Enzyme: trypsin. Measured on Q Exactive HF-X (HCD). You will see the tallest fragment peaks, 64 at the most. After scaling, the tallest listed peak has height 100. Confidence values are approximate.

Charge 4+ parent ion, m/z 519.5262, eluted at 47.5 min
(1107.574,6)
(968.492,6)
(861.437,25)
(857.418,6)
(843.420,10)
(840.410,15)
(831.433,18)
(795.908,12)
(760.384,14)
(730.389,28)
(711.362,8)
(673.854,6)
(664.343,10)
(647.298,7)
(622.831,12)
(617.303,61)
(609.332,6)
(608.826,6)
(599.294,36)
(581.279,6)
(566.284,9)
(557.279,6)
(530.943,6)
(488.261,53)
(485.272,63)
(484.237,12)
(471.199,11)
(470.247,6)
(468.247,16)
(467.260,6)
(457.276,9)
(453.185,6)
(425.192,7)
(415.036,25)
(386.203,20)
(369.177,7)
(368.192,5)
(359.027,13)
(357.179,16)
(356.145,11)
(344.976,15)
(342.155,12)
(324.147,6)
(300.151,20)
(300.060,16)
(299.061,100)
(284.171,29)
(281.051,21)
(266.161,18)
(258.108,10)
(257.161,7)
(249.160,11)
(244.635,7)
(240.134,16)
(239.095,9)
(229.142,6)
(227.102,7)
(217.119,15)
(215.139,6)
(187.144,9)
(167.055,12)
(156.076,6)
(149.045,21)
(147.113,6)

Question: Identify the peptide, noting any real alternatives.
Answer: KQEVPEEKYLTLEGFHK [near certain, 99%]

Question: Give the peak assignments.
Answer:
147.11: y1
187.14: internal LT-CO
215.14: internal LT
227.10: internal PE
240.13: b2-NH3
244.64: y4 2+
257.16: b2
258.11: internal QE
266.16: y2-H2O
284.17: y2
300.15: y5-H2O 2+
342.16: internal GFH
356.15: internal PEE
357.18: y6-NH3 2+
368.19: b3-H2O
369.18: b3-NH3
386.20: b3
457.28: a4
467.26: b4-H2O
468.25: b4-NH3
470.25: y4-H2O
471.20: internal EGFH
484.24: internal PEEK
485.27: b4
488.26: y4
530.94: y13 3+
557.28: b9-H2O 2+
566.28: b9 2+
599.29: y5-H2O
609.33: y10-H2O 2+
617.30: y5
622.83: b10 2+
647.30: internal PEEKY
664.34: b11-H2O 2+
673.85: y11-H2O 2+
711.36: b6
730.39: y6
760.38: internal PEEKYL
795.91: y13 2+
831.43: y7
840.41: b7
968.49: b8
1107.57: y9